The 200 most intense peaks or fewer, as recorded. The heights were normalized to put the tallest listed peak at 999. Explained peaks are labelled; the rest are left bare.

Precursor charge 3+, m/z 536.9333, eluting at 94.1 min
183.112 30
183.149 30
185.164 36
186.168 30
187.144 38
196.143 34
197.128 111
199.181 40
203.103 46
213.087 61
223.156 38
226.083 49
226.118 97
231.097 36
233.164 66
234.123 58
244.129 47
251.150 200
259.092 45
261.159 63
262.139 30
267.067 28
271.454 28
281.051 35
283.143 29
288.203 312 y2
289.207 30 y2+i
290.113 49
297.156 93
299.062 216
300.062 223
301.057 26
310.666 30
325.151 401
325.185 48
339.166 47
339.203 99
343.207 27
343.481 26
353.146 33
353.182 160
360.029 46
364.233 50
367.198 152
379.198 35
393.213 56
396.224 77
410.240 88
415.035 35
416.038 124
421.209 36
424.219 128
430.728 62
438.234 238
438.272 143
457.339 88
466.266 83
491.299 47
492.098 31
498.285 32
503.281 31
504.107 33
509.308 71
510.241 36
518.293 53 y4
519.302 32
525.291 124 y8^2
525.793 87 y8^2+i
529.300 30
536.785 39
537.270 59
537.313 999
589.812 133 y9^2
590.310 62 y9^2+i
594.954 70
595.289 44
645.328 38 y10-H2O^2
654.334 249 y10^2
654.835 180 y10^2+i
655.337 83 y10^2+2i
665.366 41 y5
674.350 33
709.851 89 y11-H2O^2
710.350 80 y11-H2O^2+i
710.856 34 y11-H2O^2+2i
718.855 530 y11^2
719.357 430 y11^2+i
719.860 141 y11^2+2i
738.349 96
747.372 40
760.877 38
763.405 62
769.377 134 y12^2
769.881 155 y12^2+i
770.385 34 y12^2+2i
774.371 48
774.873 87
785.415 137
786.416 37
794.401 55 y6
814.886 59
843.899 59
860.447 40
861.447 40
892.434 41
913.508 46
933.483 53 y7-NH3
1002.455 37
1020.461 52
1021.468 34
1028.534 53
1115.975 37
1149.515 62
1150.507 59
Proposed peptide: ATEEEVREFTEIR (prob. 0.99)
PTMs: none
Calculated monoisotopic mass: 1607.7791 Da
Intensity explained: 31%
Cleavages seen: 9 of 12
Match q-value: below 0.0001
Organism: Chlorobaculum tepidum
Order not shown by the fragments: V6-R7, T10-E11, I12-R13

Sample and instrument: Derived from Chlorobaculum tepidum TLS. Recorded for this sample: material: whole cell lysate; time: 40 hours post incubation. Protease used: trypsin. Fragmentation by HCD.